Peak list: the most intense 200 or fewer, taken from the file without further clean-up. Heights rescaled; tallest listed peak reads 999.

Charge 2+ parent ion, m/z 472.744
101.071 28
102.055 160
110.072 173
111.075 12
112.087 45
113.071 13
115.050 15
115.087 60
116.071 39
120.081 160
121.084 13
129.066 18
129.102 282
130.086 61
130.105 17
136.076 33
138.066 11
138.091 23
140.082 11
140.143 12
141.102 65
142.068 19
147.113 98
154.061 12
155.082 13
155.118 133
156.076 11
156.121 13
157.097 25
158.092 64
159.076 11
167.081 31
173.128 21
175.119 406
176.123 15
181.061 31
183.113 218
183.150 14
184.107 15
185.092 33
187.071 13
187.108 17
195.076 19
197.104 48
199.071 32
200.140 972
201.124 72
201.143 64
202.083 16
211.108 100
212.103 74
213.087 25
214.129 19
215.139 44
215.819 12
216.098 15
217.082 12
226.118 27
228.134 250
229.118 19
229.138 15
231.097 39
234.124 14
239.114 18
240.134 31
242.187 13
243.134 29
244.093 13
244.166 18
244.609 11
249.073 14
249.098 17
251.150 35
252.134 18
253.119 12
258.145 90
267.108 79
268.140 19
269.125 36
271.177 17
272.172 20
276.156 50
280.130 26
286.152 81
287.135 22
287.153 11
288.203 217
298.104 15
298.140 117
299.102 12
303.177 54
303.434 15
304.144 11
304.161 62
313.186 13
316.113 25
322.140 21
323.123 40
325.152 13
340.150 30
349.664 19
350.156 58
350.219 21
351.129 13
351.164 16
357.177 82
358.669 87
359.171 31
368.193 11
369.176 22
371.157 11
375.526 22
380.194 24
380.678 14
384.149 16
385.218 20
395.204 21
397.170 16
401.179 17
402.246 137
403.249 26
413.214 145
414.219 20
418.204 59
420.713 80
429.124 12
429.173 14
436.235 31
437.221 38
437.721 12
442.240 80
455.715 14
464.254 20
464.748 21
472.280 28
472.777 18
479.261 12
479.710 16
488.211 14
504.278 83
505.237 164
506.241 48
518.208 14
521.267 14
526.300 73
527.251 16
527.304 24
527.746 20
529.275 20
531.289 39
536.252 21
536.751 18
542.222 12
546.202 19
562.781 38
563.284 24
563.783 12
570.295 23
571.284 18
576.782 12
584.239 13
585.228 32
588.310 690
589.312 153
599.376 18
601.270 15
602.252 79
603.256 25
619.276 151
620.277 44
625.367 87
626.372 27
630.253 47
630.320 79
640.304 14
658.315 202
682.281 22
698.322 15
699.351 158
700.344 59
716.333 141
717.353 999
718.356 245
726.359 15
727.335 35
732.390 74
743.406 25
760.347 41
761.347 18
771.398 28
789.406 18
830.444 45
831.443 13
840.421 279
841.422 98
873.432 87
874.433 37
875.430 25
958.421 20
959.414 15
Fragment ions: y6 at 717.353 | a2 at 200.140 | y5 at 588.310 | y1 at 175.119 | b2 at 228.134 | y6 iso1 at 718.356 | immonium E at 102.055 | y5 iso1 at 589.312 | y3 at 402.246 | b2-NH3 at 211.108 | b3 at 357.177 | y2-NH3 at 286.152 | int(EV-CO) at 201.124 | y1-NH3 at 158.092 | a2 iso1 at 201.143 | y2 at 303.177 | immonium R-NH3 at 112.087 | y7 at 830.444 | int(LE-CO) at 215.139 | y4 at 531.289 | b3-NH3 at 340.150 | int(LE) at 243.134 | immonium Q at 101.071 | y3 iso1 at 403.249 | int(EGE) at 316.113 | y5-H2O at 570.295 | y3-NH3 at 385.218 | int(EV) at 229.118 | y5-NH3 at 571.284 | b4-NH3 at 397.170 | y1 iso1 at 176.123 | int(EGE-H2O) at 298.104 | b2 iso1 at 229.138 | y7 iso1 at 831.443 | int(EG) at 187.071 | int(EG-CO) at 159.076 | y2-NH3 iso1 at 287.153
Peptide candidates: {"NLEGEVQR": "99%"}
Molecular formula: C38H65N13O15; Monoisotopic mass: 943.4723 Da; Neutral mass: 943.473 Da
Apparently also in the isolation window: GRLDSELR, charge 2, m/z 473.26; its peaks: b2 at 214.129 | y2 at 288.203 | b4 at 442.240 | y4 at 504.278 | b5 at 529.275 | b6 at 658.315 | y6 at 732.390 | b7 at 771.398

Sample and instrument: The digestion used trypsin. Mass spectrometer used: Q Exactive HF-X.